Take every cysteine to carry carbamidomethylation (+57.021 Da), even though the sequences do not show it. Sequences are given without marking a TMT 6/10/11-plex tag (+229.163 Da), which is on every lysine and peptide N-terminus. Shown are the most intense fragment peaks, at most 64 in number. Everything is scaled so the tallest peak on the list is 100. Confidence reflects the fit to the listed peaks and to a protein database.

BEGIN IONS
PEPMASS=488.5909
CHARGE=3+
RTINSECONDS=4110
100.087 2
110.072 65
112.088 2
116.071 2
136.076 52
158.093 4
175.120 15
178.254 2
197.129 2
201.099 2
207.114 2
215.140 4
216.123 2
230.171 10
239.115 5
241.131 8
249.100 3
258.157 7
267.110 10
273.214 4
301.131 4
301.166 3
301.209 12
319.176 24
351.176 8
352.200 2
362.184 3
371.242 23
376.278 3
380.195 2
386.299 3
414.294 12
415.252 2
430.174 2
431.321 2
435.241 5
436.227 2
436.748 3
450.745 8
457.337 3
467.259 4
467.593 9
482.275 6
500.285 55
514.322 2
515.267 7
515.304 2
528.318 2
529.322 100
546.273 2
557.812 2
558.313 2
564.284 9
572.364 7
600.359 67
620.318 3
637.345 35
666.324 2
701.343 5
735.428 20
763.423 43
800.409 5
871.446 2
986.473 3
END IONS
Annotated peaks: y1 +R 175.120, y3 +IM(+15.99) 435.241, y4 +E 564.284, y5 +H 701.343, y5^2 351.176, b1 +A 301.209, b2 +L 414.294, b3 +D 529.322, b4 +A 600.359, b5 +Y 763.423, b6^2 +H 450.745, b7^2 +E 515.267, y1-NH3 158.093, y2-CH4SO 258.157, y3-CH4SO 371.242, y4-CH4SO 500.285, y4-H2O 546.273, y5-CH4SO 637.345, y5-CH4SO^2 319.176, y6-CH4SO 800.409, y7-CH4SO 871.446, y8-CH4SO 986.473, a1 273.214, a2 386.299, a4 572.364, a5 735.428, prec-CH4SO^3 467.259, int HE-CO 239.115, int HE-H2O 249.100, int HE 267.110, int YH 301.131, int HEI-H2O 362.184, int HEI 380.195, int YHE 430.174, imm H 110.072, imm R-NH3 112.088, imm Y 136.076, tag ion 230.171
Top hit: ALDAYHEIM(+15.99)R
Match probability: 99%
Chemical formula: C61[13C]4H103N16[15N]O19S; Calculated mass: 1462.7441 Da; Precursor error: +4.6 ppm; Share of listed intensity explained: 89%; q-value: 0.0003; Observed mass: 1462.751 Da

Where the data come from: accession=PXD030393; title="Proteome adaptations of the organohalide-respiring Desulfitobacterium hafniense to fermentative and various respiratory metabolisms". This one is from Desulfitobacterium hafniense DCB-2. The sample: strain: DCB-2; material: cells; extract: OFF-Gel peptide fraction; fraction: 05. Cleavage enzyme: trypsin. Spectra were acquired by HCD fragmentation; the instrument was Orbitrap Fusion Lumos.